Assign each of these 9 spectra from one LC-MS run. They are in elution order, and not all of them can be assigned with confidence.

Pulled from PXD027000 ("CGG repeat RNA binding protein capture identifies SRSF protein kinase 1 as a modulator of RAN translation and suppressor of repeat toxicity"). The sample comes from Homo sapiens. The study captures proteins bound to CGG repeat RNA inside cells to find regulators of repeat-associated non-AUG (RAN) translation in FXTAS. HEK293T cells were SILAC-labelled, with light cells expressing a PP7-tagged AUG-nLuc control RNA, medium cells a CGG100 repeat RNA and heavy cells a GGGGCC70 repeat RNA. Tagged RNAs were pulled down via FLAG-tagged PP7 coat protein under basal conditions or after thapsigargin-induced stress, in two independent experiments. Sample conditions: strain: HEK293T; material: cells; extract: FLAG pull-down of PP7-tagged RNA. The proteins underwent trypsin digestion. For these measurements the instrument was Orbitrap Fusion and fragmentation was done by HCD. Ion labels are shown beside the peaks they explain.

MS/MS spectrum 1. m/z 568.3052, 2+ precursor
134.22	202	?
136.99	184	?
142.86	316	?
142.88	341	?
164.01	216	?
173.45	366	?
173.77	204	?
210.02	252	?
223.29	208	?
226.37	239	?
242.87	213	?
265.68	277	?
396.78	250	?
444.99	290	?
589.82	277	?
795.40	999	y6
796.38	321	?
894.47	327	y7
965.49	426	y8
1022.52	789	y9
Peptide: IGAVEEELNR(+6.02)
ID confidence: probable
Chemical formula: C41[13C]6H80N14O18
Bonds covered: 4 of 9

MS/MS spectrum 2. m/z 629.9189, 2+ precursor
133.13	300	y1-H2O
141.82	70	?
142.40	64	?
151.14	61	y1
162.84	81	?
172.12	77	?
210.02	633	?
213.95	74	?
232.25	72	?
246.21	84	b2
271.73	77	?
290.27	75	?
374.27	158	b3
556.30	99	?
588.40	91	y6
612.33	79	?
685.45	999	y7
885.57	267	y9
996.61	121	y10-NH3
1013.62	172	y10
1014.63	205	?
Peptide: LK(+4.03)QSLPPGLAVK(+4.03)
ID confidence: probable
Chemical formula: C58H95[2H]8N15O15
Bonds covered: 5 of 11

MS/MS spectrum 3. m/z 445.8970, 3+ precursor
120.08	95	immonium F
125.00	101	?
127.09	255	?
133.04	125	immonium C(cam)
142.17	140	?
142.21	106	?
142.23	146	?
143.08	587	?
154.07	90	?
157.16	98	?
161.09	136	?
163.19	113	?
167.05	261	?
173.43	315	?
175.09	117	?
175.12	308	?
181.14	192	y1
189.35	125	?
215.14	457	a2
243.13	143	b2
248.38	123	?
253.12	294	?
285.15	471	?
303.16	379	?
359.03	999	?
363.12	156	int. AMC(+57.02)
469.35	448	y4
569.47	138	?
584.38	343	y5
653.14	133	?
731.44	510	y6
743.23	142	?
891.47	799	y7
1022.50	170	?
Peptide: LEAMC(+57.02)FDGVK(+4.03)R(+6.02)
ID confidence: secure
Chemical formula: C50[13C]6H88[2H]4N16O17S2
Bonds covered: 6 of 10

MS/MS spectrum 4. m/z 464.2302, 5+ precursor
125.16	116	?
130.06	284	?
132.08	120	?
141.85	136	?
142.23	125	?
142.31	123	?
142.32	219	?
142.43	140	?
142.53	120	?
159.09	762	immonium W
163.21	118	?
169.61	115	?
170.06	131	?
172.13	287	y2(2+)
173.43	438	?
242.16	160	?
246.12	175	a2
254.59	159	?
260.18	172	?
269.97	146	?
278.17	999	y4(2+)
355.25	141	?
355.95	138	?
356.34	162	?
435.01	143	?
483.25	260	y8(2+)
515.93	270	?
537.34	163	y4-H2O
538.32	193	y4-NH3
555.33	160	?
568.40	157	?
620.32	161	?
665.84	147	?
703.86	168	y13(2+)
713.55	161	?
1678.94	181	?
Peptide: WSWGGSLHGSPSIHSADPDR(+6.02)R(+6.02)
ID confidence: uncertain

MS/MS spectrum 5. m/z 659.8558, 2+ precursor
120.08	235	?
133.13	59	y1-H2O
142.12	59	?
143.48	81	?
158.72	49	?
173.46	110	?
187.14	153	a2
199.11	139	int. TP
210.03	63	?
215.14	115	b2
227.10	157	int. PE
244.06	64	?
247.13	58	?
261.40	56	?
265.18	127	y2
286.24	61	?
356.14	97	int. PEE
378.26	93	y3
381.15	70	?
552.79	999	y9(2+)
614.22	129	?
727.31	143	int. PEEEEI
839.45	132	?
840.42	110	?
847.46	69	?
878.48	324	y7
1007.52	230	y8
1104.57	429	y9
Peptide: LTPEEEEILNK(+4.03)
ID confidence: secure
Chemical formula: C57H91[2H]4N13O22
Bonds covered: 5 of 10

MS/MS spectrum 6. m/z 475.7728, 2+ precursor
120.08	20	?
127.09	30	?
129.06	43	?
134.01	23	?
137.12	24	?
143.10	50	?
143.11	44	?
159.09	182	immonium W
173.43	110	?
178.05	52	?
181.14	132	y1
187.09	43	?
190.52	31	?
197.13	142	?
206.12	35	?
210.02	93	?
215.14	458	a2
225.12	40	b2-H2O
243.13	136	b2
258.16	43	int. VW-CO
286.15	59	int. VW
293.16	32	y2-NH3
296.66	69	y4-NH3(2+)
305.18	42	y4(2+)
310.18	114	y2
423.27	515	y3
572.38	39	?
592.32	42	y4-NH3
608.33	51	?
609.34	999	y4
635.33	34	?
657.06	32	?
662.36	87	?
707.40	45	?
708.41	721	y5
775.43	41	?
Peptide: EIVWLER(+6.02)
ID confidence: secure
Chemical formula: C38[13C]6H69N11O12
Bonds covered: 5 of 6

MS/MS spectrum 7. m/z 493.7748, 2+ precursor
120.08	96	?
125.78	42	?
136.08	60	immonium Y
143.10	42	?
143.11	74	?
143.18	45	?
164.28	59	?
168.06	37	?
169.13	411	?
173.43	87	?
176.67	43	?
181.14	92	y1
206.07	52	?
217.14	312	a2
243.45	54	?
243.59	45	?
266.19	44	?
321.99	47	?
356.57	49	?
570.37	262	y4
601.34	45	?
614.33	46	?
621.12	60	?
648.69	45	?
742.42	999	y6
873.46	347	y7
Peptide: LMGDYLLR(+6.02)
ID confidence: secure
Chemical formula: C38[13C]6H73N11O12S
Bonds covered: 4 of 7

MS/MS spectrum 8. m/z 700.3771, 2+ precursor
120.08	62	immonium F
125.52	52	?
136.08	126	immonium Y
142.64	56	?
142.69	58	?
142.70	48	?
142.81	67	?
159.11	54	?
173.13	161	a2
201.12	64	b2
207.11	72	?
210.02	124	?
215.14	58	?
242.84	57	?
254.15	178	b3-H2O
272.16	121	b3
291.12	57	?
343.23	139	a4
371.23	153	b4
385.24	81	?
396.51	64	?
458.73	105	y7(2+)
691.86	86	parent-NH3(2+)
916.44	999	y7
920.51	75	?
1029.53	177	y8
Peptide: VTAVIPC(+57.02)FPYAR(+6.02)
ID confidence: favoured

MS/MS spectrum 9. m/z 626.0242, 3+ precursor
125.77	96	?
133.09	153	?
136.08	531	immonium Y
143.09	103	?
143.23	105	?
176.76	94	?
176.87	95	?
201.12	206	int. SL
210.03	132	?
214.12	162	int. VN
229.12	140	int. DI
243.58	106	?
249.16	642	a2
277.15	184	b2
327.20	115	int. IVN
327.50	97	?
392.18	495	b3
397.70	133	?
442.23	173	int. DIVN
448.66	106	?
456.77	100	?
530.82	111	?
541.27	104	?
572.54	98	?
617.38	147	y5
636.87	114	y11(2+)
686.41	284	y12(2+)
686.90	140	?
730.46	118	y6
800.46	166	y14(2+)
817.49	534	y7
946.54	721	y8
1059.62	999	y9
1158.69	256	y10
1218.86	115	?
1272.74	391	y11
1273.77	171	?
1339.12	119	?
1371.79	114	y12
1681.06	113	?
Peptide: IYDIVNVLESLHLVSR(+6.02)
ID confidence: secure
Chemical formula: C79[13C]6H140N22O25
Bonds covered: 10 of 15